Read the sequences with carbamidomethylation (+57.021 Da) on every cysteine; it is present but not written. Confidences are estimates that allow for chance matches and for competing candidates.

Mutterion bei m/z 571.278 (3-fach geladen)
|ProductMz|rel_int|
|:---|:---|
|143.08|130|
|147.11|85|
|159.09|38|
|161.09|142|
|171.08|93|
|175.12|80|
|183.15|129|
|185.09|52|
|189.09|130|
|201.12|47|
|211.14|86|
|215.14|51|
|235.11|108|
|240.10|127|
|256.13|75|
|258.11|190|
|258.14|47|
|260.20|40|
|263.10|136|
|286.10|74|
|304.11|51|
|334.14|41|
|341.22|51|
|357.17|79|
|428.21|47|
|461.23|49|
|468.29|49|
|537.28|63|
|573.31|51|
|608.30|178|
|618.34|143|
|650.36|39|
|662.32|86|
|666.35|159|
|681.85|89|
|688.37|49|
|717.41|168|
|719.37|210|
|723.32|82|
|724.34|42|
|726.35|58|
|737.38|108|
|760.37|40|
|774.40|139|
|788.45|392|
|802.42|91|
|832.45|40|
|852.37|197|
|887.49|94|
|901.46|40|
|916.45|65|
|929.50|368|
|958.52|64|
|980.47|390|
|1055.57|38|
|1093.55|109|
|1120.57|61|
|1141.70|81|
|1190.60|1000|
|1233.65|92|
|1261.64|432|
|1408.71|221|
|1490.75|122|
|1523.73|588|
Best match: STDFAPIKEDFGQEK [high]
Modified residues: none; Calculated monoisotopic mass: 1710.8101 Da; Intensity explained: 56%; Backbone bonds with an ion: 11 of 14; Protein: Microtubule-associated protein 1B (MAP1B, P46821); Protein positions: 1462-1476; Order taken from the database: S1-T2, G12-E14
Explained peaks: 147.11: y1, 161.09: a2, 171.08: b2-H2O, 183.15: int. PI-CO, 189.09: b2, 211.14: int. PI, 235.11: int. DF-CO, 240.10: int. QE-H2O, 258.11: int. QE, 258.14: y2-H2O, 263.10: int. DF, 286.10: b3-H2O, 304.11: b3, 334.14: int. DFA, 461.23: y4, 608.30: y5, 723.32: y6, 852.37: y7, 980.47: y8, 1093.55: y9, 1190.60: y10, 1261.64: y11, 1408.71: y12, 1523.73: y13

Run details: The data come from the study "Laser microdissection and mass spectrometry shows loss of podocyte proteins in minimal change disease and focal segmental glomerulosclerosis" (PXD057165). Derived from Homo sapiens. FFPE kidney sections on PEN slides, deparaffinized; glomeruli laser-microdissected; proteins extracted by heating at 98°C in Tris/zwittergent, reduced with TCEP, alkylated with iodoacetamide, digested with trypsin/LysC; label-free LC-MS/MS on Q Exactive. Conditions of this sample: material: kidney glomeruli (laser-microdissected, FFPE biopsy); clinical group: membranous nephropathy. The proteins had been digested by trypsin. Acquisition was done on Q Exactive.